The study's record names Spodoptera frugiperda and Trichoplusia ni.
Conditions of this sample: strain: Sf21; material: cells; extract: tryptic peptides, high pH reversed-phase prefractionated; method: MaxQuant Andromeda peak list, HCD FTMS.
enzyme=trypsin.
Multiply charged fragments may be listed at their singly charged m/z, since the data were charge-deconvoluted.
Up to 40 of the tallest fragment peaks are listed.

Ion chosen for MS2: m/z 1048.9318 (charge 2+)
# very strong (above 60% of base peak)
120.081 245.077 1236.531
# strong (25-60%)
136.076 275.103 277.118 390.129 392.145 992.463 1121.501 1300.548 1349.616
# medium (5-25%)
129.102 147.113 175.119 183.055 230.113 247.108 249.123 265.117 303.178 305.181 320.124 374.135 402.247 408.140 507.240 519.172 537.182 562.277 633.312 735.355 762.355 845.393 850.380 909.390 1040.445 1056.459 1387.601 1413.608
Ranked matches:
1. EYDEFIDEFM(ox)EAC(cam)VQR (99%)
PTMs: oxidation on M10 and carbamidomethylation on C13
Formula: C90H129N21O33S2
Identified fragments:
- y1, 175.12
- y2, 303.18
- y3, 402.25
- y4, 562.28
- y5, 633.31
- y6, 762.36
- y7, 909.39
- y8, 1056.46
- y11, 1413.61
- b3, 408.14
- b4, 537.18
- y7-64, 845.39
- y8-64, 992.46
- y9-64, 1121.50
- y10-64, 1236.53
- y11-64, 1349.62
- b2-18, 275.10
- b3-18, 390.13
- b4-18, 519.17
- a2, 265.12
- internal-DE, 245.08
- internal-EF-28, 249.12
- internal-EF, 277.12
- internal-DEF-18, 374.14
- internal-DEF, 392.15
- Imm-F, 120.08
- Imm-Y, 136.08